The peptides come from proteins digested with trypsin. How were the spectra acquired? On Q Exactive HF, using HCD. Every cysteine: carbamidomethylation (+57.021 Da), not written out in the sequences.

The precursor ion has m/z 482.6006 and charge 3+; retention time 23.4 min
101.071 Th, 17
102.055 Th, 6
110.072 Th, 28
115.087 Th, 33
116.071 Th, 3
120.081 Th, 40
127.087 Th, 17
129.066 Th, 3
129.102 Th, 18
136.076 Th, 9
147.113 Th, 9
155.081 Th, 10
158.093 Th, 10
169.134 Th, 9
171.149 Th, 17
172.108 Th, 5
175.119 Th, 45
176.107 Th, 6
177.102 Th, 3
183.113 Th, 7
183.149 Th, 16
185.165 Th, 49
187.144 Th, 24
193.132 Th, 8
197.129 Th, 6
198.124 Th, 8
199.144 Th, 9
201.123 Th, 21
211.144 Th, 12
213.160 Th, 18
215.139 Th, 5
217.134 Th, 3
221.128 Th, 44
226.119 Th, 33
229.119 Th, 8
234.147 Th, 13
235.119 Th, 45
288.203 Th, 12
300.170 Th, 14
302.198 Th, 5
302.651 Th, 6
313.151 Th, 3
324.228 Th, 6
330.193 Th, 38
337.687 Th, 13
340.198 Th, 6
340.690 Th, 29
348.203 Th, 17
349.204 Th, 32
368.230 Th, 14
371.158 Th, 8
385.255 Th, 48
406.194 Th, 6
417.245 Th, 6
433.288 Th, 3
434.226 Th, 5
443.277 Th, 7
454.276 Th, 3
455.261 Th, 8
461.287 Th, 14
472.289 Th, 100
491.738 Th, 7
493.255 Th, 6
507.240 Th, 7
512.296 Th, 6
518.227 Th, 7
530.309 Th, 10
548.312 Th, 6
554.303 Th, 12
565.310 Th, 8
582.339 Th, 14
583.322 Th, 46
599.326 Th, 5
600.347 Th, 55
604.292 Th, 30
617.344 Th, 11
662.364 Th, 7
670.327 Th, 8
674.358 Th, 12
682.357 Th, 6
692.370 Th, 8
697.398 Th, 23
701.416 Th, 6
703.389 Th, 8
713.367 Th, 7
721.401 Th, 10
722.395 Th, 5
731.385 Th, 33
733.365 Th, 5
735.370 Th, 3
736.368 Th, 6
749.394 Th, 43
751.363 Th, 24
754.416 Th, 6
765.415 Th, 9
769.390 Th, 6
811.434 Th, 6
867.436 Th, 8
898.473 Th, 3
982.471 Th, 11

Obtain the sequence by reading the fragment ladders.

Precursor m/z 482.6006 at 3+ works out to 1444.780 Da neutral mass.

y ladder (C-terminus first), start = water + proton (19.018):
y1 175.119: +156.101 = R
y2 288.203: +113.084 = L/I
y3 385.255: +97.052 = P
y4 472.289: +87.034 = S
y5 600.347: +128.058 = Q
y6 697.398: +97.051 = P
y7 754.416: +57.018 = G
y8 811.434: +57.018 = G
y9 898.473: +87.039 = S
What is left from the last y ion to MH+: 547.31 = a stretch of undetermined residues

Reading the b ions from the N-terminus, with a proton (1.007) as the start:
b2 235.119: +234.112 = possibly A + Y, or F + S, or H + P (order not shown)
b3 348.203: +113.084 = L/I
b4 461.287: +113.084 = L/I
b5 548.312: +87.025 = S
b7 692.370: +144.058 = possibly G + S (order not shown)
b8 749.394: +57.024 = G

That gives [234.112]LLSSGGPQSPLR; these steps do not settle the rest. L stands for leucine or isoleucine, which have the same mass.

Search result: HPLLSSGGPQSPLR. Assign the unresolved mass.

HP weighs 234.112, for the gap of 234.112.
Total: 1444.779 Da calculated, 1444.780 Da from the precursor.

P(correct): 99%
Peak identities: 175.119 (y1), 288.203 (y2), 385.255 (y3), 193.132 (y3 2+), 472.289 (y4), 600.347 (y5), 697.398 (y6), 349.204 (y6 2+), 754.416 (y7), 811.434 (y8), 898.473 (y9), 493.255 (y10 2+), 235.119 (b2), 348.203 (b3), 461.287 (b4), 548.312 (b5), 692.370 (b7), 749.394 (b8), 158.093 (y1-NH3), 368.230 (y3-NH3), 454.276 (y4-H2O), 455.261 (y4-NH3), 582.339 (y5-H2O), 583.322 (y5-NH3), 340.198 (y6-H2O 2+), 340.690 (y6-NH3 2+), 330.193 (b3-H2O), 443.277 (b4-H2O), 530.309 (b5-H2O), 617.344 (b6-H2O), 674.358 (b7-H2O), 337.687 (b7-H2O 2+), 731.385 (b8-H2O), 721.401 (a8), 127.087 (int(GP-CO)), 155.081 (int(GP)), 183.113 (int(LS-H2O)), 183.149 (int(PL-CO)), 198.124 (int(PQ-CO)), 201.123 (int(LS)), 211.144 (int(PL)), 226.119 (int(PQ)), 313.151 (int(PQS)), 324.228 (int(PLL)), 101.071 (imm(Q)), 110.072 (imm(H))